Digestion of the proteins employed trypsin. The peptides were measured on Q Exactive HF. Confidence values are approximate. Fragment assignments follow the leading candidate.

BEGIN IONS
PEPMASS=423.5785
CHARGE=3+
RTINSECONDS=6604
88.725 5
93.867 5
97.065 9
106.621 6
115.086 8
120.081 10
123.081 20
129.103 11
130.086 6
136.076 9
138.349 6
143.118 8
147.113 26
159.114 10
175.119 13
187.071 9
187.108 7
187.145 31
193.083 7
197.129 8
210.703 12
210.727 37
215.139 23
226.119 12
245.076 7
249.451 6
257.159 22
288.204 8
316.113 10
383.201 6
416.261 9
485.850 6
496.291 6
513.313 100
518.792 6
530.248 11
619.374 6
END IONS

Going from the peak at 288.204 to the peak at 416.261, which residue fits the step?
Measured gap 128.057 versus residue mass 128.059: a match to glutamine (Q).

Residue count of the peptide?
11 residues.

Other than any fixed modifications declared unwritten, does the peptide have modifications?
Negative.

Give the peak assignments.
175.119: y1 | 187.071: AD internal | 187.145: a2 | 197.129: b2-H2O | 215.139: b2 | 226.119: PQ internal | 245.076: DE internal | 257.159: y4++ | 288.204: y2 | 316.113: ADE internal | 416.261: y3 | 496.291: y4-NH3 | 513.313: y4 | 518.792: y9-H2O++ | 530.248: b5

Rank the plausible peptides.
1) TLADEILPQLR, 0.99